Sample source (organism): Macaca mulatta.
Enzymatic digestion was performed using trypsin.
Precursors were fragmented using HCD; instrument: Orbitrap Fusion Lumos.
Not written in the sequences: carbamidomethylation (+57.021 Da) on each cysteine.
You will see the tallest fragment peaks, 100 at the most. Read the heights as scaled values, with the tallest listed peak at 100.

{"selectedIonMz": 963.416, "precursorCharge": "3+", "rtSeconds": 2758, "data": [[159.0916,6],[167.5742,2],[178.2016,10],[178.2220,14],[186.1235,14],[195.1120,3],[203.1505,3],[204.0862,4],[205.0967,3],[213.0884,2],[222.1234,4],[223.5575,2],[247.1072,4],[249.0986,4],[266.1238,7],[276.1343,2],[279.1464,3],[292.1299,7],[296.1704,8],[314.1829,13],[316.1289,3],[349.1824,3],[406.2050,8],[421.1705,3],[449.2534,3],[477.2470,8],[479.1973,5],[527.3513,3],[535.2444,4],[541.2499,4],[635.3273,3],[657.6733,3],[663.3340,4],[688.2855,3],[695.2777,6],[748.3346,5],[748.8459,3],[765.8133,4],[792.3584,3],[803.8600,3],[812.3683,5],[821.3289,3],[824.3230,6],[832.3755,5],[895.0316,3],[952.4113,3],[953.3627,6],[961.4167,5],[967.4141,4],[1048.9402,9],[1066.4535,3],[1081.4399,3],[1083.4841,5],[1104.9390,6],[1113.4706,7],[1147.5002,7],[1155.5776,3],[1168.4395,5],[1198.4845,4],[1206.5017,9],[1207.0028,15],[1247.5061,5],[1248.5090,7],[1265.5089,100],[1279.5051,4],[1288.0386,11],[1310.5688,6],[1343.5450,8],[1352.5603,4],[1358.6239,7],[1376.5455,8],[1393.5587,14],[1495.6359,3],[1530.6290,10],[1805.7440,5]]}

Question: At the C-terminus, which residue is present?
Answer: Arginine (R).

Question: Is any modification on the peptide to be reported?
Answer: No, there is none to report.

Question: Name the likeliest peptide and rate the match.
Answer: GKQYWEYQFQHQPSQEECEGSSR
Assignment confidence: 0.99

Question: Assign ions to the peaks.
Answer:
159.0916 → W immonium
186.1235 → b2
266.1238 → int QH
276.1343 → int QF
292.1299 → int QY
296.1704 → b3-H2O
314.1829 → b3
316.1289 → int WE
349.1824 → y3
406.2050 → y4
421.1705 → int EYQ
449.2534 → a4
477.2470 → b4
535.2444 → y5
541.2499 → int QFQH
635.3273 → a5
663.3340 → b5
688.2855 → y12-H2O 2+
695.2777 → y6
748.3346 → b11 2+
765.8133 → y13 2+
792.3584 → b6
803.8600 → b12-NH3 2+
812.3683 → b12 2+
821.3289 → y14-NH3 2+
824.3230 → y7
953.3627 → y8
967.4141 → y16 2+
1048.9402 → y17 2+
1066.4535 → b8-NH3
1081.4399 → y9
1083.4841 → b8
1104.9390 → y18-NH3 2+
1113.4706 → y18 2+
1168.4395 → y10
1206.5017 → y19 2+
1207.0028 → y19 2+ isotope
1247.5061 → y11-H2O
1248.5090 → y11-H2O isotope
1265.5089 → y11
1279.5051 → y20-NH3 2+
1288.0386 → y20 2+
1343.5450 → y21-NH3 2+
1358.6239 → b10
1376.5455 → y12-NH3
1393.5587 → y12
1530.6290 → y13
1805.7440 → y15

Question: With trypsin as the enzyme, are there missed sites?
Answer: Cleavage did not occur after K2; the total is 1.

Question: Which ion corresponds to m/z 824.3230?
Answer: Identity of m/z 824.3230: y7 - the last 7 residues (ECEGSSR), charge 1+.

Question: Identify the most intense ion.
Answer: The peak at m/z 1265.5089 belongs to y11, i.e. the last 11 residues (PSQEECEGSSR), charge 1+.